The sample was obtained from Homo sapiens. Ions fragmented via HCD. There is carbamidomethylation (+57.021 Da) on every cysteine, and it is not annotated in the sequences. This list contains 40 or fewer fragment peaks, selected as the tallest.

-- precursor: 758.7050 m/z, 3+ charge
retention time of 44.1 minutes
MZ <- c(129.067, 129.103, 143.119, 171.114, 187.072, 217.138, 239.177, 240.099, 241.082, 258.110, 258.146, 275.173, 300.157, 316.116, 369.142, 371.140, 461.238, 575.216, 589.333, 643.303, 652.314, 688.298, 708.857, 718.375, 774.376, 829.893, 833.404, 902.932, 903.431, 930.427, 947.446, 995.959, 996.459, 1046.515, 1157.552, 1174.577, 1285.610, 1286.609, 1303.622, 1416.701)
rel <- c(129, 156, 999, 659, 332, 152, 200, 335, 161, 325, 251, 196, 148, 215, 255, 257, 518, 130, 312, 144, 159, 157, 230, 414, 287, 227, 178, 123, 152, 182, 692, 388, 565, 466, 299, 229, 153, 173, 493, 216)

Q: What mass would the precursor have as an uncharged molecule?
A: The expression (m/z − 1.00728) × 3 evaluates to 2273.093 Da.

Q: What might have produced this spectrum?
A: GLLGEEQMIEQVNDEKGEQK
Posterior probability: 99%

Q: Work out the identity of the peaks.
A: 275.17 (y2) | 461.24 (y4) | 589.33 (y5) | 718.38 (y6) | 833.40 (y7) | 947.45 (y8) | 1046.52 (y9) | 1174.58 (y10) | 1303.62 (y11) | 652.31 (y11^2) | 1416.70 (y12) | 708.86 (y12^2) | 774.38 (y13^2) | 902.93 (y15^2) | 995.96 (y17^2) | 171.11 (b2) | 129.10 (y1-18) | 258.15 (y2-17) | 930.43 (y8-17) | 1157.55 (y10-17) | 1285.61 (y11-18) | 643.30 (y11-18^2) | 829.89 (y14-17^2) | 143.12 (a2) | 187.07 (internal GE) | 240.10 (internal EQ-18) | 258.11 (internal EQ) | 300.16 (internal LGE) | 316.12 (internal GEE) | 903.43 (y15^2 M+1) | 996.46 (y17^2 M+1) | 1286.61 (y11-18 M+1)

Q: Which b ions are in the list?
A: b2.

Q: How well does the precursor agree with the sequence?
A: theoretical_mz=758.7021; error=+3.8 ppm.

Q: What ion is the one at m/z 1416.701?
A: Peak at m/z 1416.701, assigned y12: the last 12 residues (IEQVNDEKGEQK), charge 1+.